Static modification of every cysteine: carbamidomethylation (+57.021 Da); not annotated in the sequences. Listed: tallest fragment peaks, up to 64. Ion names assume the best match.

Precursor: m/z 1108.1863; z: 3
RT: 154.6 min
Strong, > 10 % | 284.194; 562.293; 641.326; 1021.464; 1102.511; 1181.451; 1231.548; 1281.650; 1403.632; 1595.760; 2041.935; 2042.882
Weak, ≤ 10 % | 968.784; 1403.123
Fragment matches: 284.19 (b3), 562.29 (y5), 641.33 (y12(2+)), 1021.46 (b18(2+)), 1102.51 (precursor-NH3(3+)), 1231.55 (y22(2+)), 1281.65 (y12), 1403.12 (y25(2+)), 2041.94 (b18)
First choice: GLLAYTELPHASCDFNHDPHSAIVDASQTR (about even, 60%)
Neutral mass: 3321.537 Da

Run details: Organism of origin: Pseudomonas putida KT2440. Sample conditions: strain: PaW85 (KT2440 isogenic); material: whole cells; genotype: truA deletion; medium: M9 glucose + casamino acids; time: mid-log phase. The proteins had been digested by trypsin. Source instrument: LTQ Orbitrap XL.